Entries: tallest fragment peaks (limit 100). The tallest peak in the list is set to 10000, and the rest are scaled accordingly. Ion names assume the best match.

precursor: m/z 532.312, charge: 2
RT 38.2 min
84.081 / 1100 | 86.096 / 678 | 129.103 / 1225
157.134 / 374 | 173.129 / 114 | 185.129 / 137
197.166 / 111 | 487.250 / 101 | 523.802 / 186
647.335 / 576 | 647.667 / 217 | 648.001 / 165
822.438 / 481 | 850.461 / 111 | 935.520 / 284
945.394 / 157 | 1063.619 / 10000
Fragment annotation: 822.438 (y7); 935.520 (y8); 523.802 (precursor-NH3(2+)); 1063.619 (precursor); 84.081 (imm. K-NH3); 86.096 (imm. L/I)
Rank 1: KIDDKKFGL - fairly confident, 90%
Chemical formula: C49H82N12O14 | Monoisotopic mass: 1062.6073 Da | Share of listed intensity explained: 79% | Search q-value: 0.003 | From protein: Sprouty-related, EVH1 domain-containing protein 1 (SPRED1, Q7Z699) | Organism: Homo sapiens | Measured neutral mass: 1062.609 Da

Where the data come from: Sample origin: Homo sapiens. No enzymatic digestion preceded the measurement of these peptides. Acquired on Orbitrap Fusion.